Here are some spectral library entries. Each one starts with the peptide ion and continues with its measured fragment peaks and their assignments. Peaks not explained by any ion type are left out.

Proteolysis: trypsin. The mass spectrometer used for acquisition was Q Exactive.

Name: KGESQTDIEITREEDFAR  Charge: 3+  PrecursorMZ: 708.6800
[158.092,4] = y1-17; [169.097,17] = b2-17; [175.119,38] = y1; [186.123,10] = b2; [187.071,3] = internal GE
[216.098,10] = internal SQ; [297.155,12] = b3-18; [315.165,11] = b3; [384.189,4] = b4-18; [393.224,100] = y3
[508.250,12] = y4; [568.791,6] = y9(2+); [637.295,6] = y5; [746.331,17] = b7; [766.338,13] = y6
[905.423,23] = y15(2+); [988.472,6] = b9; [989.451,6] = y17-18(2+); [1006.459,11] = y8-17; [1378.700,32] = y11
[1995.906,75] = y17
Confidence in the match: 0.99

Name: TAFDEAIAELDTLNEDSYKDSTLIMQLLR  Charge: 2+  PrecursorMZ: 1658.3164
[173.092,13] = b2; [175.119,11] = y1; [201.087,13] = internal EA; [235.108,4] = internal FD-28; [245.076,18] = internal DE
[263.102,18] = internal FD; [314.171,5] = internal EAI; [316.114,33] = internal DEA; [334.139,9] = internal AFD; [392.145,10] = internal FDE
[401.288,8] = y3; [417.175,10] = b4-18; [435.189,17] = b4; [463.182,26] = internal AFDE; [529.345,9] = y4
[546.219,15] = b5-18; [564.233,8] = b5; [617.258,35] = b6-18; [635.268,27] = b6; [660.386,41] = y5
[730.341,5] = b7-18; [748.352,13] = b7; [773.468,20] = y6; [886.556,10] = y7; [948.442,5] = b9
[987.601,9] = y8; [1074.632,100] = y9; [1189.658,25] = y10; [1317.760,30] = y11; [1480.815,10] = y12
[1567.841,63] = y13; [1682.878,14] = y14; [1811.932,16] = y15; [2039.033,11] = y17; [2140.088,53] = y18
[2255.105,18] = y19; [2350.206,6] = y20-18; [2368.187,12] = y20; [2497.237,6] = y21; [2568.280,14] = y22
Confidence in the match: 0.99

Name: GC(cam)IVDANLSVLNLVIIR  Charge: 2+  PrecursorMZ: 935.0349
[175.118,32] = y1; [200.139,10] = internal NL-28; [218.059,100] = b2; [228.134,6] = internal NL; [288.204,6] = y2
[331.143,37] = b3; [613.439,14] = y5; [727.482,23] = y6; [840.567,64] = y7; [939.643,23] = y8
[1026.655,92] = y9; [1139.746,45] = y10; [1253.782,27] = y11; [1324.829,28] = y12; [1439.853,21] = y13
Confidence in the match: 0.99